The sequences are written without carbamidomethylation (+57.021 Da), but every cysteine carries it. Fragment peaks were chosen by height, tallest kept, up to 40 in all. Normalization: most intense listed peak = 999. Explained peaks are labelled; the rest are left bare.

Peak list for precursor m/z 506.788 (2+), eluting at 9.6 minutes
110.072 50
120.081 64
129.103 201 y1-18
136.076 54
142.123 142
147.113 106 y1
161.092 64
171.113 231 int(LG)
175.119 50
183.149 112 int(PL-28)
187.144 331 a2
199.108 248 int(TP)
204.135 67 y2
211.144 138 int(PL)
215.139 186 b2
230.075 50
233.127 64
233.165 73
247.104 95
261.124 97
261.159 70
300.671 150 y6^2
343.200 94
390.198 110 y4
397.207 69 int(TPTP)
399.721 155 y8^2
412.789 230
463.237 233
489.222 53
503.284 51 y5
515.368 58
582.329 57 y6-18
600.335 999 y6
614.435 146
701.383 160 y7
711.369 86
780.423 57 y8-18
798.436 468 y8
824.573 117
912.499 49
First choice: ITPTPLGEGK 99%
Explained intensity: 67% | Bond coverage: 7 of 9 | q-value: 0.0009 | Measured neutral mass: 1011.561 Da | Termini: one end was not made by the enzyme | Order not shown by the fragments: I1-T2, G7-E8

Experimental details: The sample material stems from Saccharomyces cerevisiae. Conditions of this sample: material: affinity-purified protein complexes from cell lysate; medium: YPD rich medium; time: grown to OD600 1.0; extract: anti-FLAG or IgG bead affinity purification, on-bead trypsin digest. Digestion was done with trypsin. Acquisition: HCD on Q Exactive HF.